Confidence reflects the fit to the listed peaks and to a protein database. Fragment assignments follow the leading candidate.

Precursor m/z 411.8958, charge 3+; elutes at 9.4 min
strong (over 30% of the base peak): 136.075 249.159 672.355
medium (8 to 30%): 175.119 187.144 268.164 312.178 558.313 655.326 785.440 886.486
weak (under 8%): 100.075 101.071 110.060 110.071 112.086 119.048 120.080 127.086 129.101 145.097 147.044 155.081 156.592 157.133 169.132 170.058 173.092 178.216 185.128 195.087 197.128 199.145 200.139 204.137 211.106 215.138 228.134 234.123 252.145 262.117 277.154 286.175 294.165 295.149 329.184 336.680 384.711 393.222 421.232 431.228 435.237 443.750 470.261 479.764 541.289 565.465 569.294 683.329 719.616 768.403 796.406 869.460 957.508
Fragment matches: {"175.119": "y1 +R", "312.178": "y2 +H", "156.592": "y2^2+", "558.313": "y4 +FV", "672.355": "y5 +N", "336.680": "y5^2+", "785.440": "y6 +L", "393.222": "y6^2+", "886.486": "y7 +T", "443.750": "y7^2+", "277.154": "b2 +YL", "294.165": "y2-H2O", "295.149": "y2-NH3", "541.289": "y4-NH3", "655.326": "y5-NH3", "768.403": "y6-NH3", "384.711": "y6-NH3^2+", "869.460": "y7-NH3", "435.237": "y7-NH3^2+", "470.261": "y8-H2O^2+", "431.228": "b4-H2O", "249.159": "a2", "145.097": "AT-CO internal", "155.081": "AT-H2O internal", "157.133": "LA-CO internal", "173.092": "AT internal", "185.128": "LA internal", "187.144": "TL-CO internal", "197.128": "TL-H2O internal", "200.139": "LN-CO internal", "215.138": "TL internal", "228.134": "LN internal", "234.123": "NF-CO internal", "262.117": "NF internal", "268.164": "LAT-H2O internal", "286.175": "LAT internal", "329.184": "TLN internal", "110.071": "imm(H)", "112.086": "imm(R-NH3)", "120.080": "imm(F)", "136.075": "imm(Y)"}
Putative peptide: YLATLNFVHR - very strong
Chemical formula: C58H88N16O14
Monoisotopic mass: 1232.6666 Da
Residues whose order the peaks leave open: Y1-L2, F7-V8

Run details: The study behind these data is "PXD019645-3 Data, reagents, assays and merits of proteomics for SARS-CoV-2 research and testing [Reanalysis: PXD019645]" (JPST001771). The sample: material: cells. Proteins were cut into peptides with trypsin. Measurements were performed with Orbitrap Fusion Lumos as the instrument.